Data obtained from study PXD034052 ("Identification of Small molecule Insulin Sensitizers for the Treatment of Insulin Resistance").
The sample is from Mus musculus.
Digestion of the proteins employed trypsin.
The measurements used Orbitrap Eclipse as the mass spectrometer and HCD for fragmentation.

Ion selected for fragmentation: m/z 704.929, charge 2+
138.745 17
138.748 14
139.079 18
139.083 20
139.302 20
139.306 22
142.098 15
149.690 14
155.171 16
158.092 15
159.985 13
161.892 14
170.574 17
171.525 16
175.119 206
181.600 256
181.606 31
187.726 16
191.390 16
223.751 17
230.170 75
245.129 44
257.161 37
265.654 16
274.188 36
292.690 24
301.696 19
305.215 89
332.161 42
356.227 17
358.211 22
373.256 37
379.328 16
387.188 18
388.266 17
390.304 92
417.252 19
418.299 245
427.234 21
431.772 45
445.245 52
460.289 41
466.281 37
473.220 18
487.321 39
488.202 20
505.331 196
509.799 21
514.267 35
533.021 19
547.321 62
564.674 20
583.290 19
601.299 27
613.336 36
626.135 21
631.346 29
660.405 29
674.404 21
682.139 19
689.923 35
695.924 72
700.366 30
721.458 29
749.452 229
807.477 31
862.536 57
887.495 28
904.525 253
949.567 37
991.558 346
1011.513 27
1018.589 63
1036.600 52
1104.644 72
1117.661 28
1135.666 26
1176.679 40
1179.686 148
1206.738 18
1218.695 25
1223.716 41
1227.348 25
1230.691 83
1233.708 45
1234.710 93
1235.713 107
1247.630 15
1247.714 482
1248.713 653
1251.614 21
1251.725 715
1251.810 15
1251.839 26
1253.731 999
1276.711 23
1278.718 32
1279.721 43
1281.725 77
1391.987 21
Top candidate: (tmtpro)-LSPFISSVVR - almost certain, 99%
Molecular formula: C59[13C]7H110N14[15N]2O17
Matched intensity: 34%
Neutral mass: 1407.843 Da
Peptide ends: one end was not made by the enzyme
Fragment ions: y1-NH3 158.092; y1 175.119; y2-NH3 257.161; y5-NH3 2+ 265.654; y2 274.188; cleaved tag 305.215; int. SPF 332.161; y3-NH3 356.227; int. PFI 358.211; y3 373.256; a1 390.304; b1 418.299; int. SPFI 445.245; y4 460.289; b2-H2O 487.321; b2 505.331; y5 547.321; int. PFISSV 631.346; y6 660.405; p-H2O 2+ 695.924; a4 721.458; b4 749.452; y7 807.477; b5 862.536; y8-NH3 887.495; y8 904.525; b6 949.567; y9 991.558; b7-H2O 1018.589; b7 1036.600; b8-H2O 1117.661; b8 1135.666